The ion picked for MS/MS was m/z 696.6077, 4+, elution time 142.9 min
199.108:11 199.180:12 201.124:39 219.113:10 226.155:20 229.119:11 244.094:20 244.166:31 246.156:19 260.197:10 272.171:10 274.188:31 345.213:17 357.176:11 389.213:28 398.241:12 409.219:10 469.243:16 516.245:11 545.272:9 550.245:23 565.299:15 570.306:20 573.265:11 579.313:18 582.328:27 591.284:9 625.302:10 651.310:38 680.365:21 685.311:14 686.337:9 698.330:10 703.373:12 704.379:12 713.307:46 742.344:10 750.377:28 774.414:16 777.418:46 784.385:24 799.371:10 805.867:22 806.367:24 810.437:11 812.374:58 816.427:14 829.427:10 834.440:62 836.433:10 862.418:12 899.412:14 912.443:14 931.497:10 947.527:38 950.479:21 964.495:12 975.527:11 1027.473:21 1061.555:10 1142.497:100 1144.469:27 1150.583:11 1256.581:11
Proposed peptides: {"RDFMYVSQDPKDQLLLGPTYATPK": "99%"}
Molecular formula: C126H195N31O38S
Theoretical neutral mass: 2782.4000 Da
Share of listed intensity explained: 58%
Backbone bonds with an ion: 15 of 23
Order not fixed by the main ion series: R1-M4, P10-Q13, Y20-A21, P23-K24
Peak identities: 1142.497 [b9+]; 834.440 [y8+]; 812.374 [b6+]; 777.418 [y7+]; 713.307 [b5+]; 947.527 [y9+]; 244.166 [y2+]; 389.213 [y7++]; 582.328 [PKDQL internal]; 784.385 [a6+]; 806.367 [b13++ M+1]; 550.245 [b4+]; 805.867 [b13++]; 1027.473 [b8+]; 680.365 [y6+]; 244.094 [QD internal]; 226.155 [y2-H2O+]; 579.313 [y5+]; 345.213 [y3+]; 469.243 [QDPK internal]; 685.311 [a5+]; 899.412 [b7+]; 816.427 [y8-H2O+]; 862.418 [b14++]; 398.241 [y4-H2O+]; 357.176 [DQL internal]; 199.108 [PT internal]

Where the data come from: Derived from Homo sapiens. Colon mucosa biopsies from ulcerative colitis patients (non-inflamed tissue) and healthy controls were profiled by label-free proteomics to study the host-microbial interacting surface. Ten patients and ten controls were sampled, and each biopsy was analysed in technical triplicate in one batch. Sample conditions: material: colon mucosa biopsy (sigmoid); clinical group: ulcerative colitis (non-inflamed tissue); method: nanoLC C18, Q Exactive Plus, positive DDA, label-free. Fragmentation method: HCD.